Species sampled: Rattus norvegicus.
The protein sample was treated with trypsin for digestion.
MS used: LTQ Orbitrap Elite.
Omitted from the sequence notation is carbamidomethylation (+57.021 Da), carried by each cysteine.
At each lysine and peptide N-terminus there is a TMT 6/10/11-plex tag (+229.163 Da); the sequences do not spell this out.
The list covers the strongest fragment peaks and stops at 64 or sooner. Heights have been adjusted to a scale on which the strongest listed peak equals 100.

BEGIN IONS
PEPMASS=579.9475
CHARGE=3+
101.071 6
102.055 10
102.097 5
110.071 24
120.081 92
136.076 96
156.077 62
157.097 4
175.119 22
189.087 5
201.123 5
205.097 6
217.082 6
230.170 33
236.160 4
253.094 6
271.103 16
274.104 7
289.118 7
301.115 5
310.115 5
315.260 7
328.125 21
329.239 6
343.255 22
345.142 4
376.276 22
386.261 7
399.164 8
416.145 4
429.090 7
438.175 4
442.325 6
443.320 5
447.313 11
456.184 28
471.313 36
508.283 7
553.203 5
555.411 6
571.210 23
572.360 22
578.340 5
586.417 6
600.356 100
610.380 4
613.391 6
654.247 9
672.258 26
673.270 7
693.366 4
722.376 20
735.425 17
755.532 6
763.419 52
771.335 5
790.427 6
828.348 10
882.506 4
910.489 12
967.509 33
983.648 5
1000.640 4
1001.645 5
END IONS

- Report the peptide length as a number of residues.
  14 residues long.

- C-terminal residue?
  H, histidine.

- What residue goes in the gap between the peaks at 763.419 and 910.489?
  The spacing comes out at 147.070. That corresponds to phenylalanine (F), residue mass 147.068.

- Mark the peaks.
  {"y1": 156.077, "y2": 271.103, "y3": 328.125, "y4": 399.164, "y5": 456.184, "y6": 571.210, "y7": 672.258, "y9": 828.348, "b1": 343.255, "b2": 471.313, "b3": 600.356, "b4": 763.419, "b5": 910.489, "b6": 967.509, "y2-H2O": 253.094, "y3-H2O": 310.115, "y5-H2O": 438.175, "y6-H2O": 553.203, "y7-H2O": 654.247, "a1": 315.260, "a2": 443.320, "a3": 572.360, "a4": 735.425, "internal GV": 157.097, "internal TD-CO": 189.087, "internal VT": 201.123, "internal FG": 205.097, "internal TD": 217.082, "internal TDG": 274.104, "internal DGAG": 301.115, "internal TDGA": 345.142, "immonium Q": 101.071, "immonium E": 102.055, "immonium H": 110.071, "immonium F": 120.081, "immonium Y": 136.076, "tag ion": 230.170}

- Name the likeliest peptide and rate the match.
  {"LQEYFGVTDGAGDH": "very high"}

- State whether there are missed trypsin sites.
  None present.

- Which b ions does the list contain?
  b1, b2, b3, b4, b5 and b6.